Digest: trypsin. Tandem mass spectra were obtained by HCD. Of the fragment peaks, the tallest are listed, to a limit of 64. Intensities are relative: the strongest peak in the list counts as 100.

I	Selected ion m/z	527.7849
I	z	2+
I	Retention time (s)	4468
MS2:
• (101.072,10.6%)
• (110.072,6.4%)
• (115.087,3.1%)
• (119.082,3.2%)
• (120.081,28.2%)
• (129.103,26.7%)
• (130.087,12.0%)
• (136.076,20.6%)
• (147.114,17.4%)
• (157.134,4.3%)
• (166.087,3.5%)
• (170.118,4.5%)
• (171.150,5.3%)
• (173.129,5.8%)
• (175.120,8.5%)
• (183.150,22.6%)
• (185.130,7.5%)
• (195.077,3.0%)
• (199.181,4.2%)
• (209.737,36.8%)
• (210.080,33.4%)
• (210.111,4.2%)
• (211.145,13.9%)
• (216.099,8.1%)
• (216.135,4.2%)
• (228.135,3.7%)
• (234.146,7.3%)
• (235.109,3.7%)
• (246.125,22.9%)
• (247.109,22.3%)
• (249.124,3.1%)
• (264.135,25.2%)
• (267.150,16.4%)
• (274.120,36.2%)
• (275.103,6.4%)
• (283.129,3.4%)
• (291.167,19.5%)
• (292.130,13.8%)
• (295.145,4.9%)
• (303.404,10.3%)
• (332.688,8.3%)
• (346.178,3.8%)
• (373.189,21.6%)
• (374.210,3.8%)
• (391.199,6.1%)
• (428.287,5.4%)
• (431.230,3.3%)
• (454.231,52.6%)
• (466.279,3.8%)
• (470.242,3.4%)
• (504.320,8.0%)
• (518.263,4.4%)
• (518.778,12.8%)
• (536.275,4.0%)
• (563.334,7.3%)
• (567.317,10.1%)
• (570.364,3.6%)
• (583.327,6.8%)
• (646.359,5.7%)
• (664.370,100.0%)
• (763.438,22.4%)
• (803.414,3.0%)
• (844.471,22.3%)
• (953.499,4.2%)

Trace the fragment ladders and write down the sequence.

The precursor ion (m/z 527.7849, charge 2+) has a neutral mass of 1053.555 Da.

Start at 19.018 (water plus a proton) and follow the y series from the C-terminus:
y1 147.114: +128.096 = K
y2 234.146: +87.032 = S
y3 291.167: +57.021 = G
y4 454.231: +163.064 = Y
y5 567.317: +113.086 = L/I
y6 664.370: +97.053 = P
y7 763.438: +99.068 = V
The gap from the last y ion to the whole peptide (MH+) is 291.12, which corresponds to a gap, perhaps Q + Y

b series | from N-terminus | start H+ (1.007):
b2 292.130: +291.123 = a gap, perhaps Q + Y
b3 391.199: +99.069 = V

The steps fix [gap 291.123]VPLYGSK, where a mass stands for residues that they leave open. Mass does not tell L from I, so L stands for either.

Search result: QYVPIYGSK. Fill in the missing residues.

Gap 291.123 -> QY (291.122)
The peptide's calculated mass is 1053.549 Da.

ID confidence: 99%
Peak assignments: 101.072 (a1), 129.103 (y1-H2O), 130.087 (y1-NH3), 136.076 (immonium Y), 147.114 (y1), 183.150 (internal PI-CO), 211.145 (internal PI), 216.135 (y2-H2O), 234.146 (y2), 264.135 (a2), 274.120 (b2-H2O), 275.103 (b2-NH3), 291.167 (y3), 292.130 (b2), 332.688 (y6^2), 373.189 (b3-H2O), 374.210 (internal PIY), 391.199 (b3), 431.230 (internal PIYG), 454.231 (y4), 470.242 (b4-H2O), 518.263 (internal PIYGS), 518.778 (p-H2O^2), 567.317 (y5), 583.327 (b5-H2O), 646.359 (y6-H2O), 664.370 (y6), 763.438 (y7), 803.414 (b7-H2O)